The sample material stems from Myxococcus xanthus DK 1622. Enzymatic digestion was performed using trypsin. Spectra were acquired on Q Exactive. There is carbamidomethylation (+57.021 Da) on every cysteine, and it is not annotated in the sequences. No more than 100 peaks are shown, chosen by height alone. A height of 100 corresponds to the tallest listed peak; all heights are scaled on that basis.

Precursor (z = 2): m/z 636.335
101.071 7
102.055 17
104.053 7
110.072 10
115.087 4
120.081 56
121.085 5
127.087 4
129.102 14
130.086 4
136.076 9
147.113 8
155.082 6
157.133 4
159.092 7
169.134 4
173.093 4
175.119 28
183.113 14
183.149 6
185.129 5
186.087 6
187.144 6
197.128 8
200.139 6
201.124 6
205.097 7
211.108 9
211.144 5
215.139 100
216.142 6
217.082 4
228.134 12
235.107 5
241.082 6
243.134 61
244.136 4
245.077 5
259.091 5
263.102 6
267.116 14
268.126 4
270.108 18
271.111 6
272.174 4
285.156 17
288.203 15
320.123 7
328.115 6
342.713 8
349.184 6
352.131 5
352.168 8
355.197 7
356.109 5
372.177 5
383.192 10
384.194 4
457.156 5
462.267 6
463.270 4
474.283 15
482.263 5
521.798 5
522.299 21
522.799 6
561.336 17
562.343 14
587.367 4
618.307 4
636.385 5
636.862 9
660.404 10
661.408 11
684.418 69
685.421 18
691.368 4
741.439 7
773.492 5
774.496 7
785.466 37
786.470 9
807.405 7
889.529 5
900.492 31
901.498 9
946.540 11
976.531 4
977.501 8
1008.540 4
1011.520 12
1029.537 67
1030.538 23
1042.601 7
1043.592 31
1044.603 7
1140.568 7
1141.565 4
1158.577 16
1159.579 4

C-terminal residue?
Residue: arginine (R).

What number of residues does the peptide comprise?
10 amino acid residues.

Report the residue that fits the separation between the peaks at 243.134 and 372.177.
The gap amounts to 129.043; the matching residue is glutamate (E) at residue mass 129.043.

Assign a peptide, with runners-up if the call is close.
LEEDTPLWLR
Estimated confidence: 99%

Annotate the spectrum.
imm(E): 102.055
imm(W): 159.092
y1+: 175.119
int(PL-CO): 183.149
int(PL): 211.144
a2+: 215.139
a2+ 13C: 216.142
int(DT): 217.082
int(EE-H2O): 241.082
b2+: 243.134
b2+ 13C: 244.136
int(ED): 245.077
int(EE): 259.091
y2+: 288.203
y5++: 342.713
b3+: 372.177
y3+: 474.283
y4+: 587.367
y5+: 684.418
y5+ 13C: 685.421
y6+: 785.466
y6+ 13C: 786.470
y7+: 900.492
y7+ 13C: 901.498
y8-H2O+: 1011.520
y8+: 1029.537
y8+ 13C: 1030.538
y9-H2O+: 1140.568
y9-H2O+ 13C: 1141.565
y9+: 1158.577
y9+ 13C: 1159.579

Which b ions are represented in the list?
b2 and b3.